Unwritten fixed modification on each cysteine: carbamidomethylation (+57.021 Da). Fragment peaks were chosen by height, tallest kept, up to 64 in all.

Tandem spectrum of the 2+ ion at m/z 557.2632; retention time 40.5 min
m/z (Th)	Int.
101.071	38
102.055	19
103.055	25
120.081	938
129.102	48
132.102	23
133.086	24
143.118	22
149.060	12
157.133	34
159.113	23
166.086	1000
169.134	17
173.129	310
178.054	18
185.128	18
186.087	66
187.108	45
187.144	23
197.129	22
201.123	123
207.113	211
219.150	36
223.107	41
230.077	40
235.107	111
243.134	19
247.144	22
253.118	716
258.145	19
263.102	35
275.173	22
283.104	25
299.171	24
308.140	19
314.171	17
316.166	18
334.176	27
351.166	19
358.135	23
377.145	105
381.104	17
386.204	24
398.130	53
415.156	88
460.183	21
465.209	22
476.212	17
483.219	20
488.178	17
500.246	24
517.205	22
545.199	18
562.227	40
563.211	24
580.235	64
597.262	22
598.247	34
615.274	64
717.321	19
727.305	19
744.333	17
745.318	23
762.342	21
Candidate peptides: {"SLGQNDFVSF": "99%"}
Calculated monoisotopic mass: 1112.5138 Da; Precursor error: -1.8 ppm; Intensity explained: 80%
Fragment matches: 166.086: y1 +F; 253.118: y2 +S; 201.123: b2 +SL; 258.145: b3 +G; 386.204: b4 +Q; 500.246: b5 +N; 615.274: b6 +D; 762.342: b7 +F; 235.107: y2-H2O; 334.176: y3-H2O; 483.219: b5-NH3; 597.262: b6-H2O; 598.247: b6-NH3; 744.333: b7-H2O; 745.318: b7-NH3; 173.129: a2; 159.113: VS-CO internal; 186.087: GQ internal; 187.108: VS internal; 219.150: FV-CO internal; 230.077: ND internal; 247.144: FV internal; 263.102: DF internal; 299.171: LGQ internal; 358.135: QND internal; 377.145: NDF internal; 415.156: GQND internal; 476.212: NDFV internal; 101.071: immonium Q; 120.081: immonium F

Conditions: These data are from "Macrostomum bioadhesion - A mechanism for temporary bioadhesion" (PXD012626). The sample was prepared from Macrostomum lignano. Sample conditions: strain: DV1; material: adhesive footprints. Digested with chymotrypsin. Note that the data were acquired on Q Exactive with HCD fragmentation.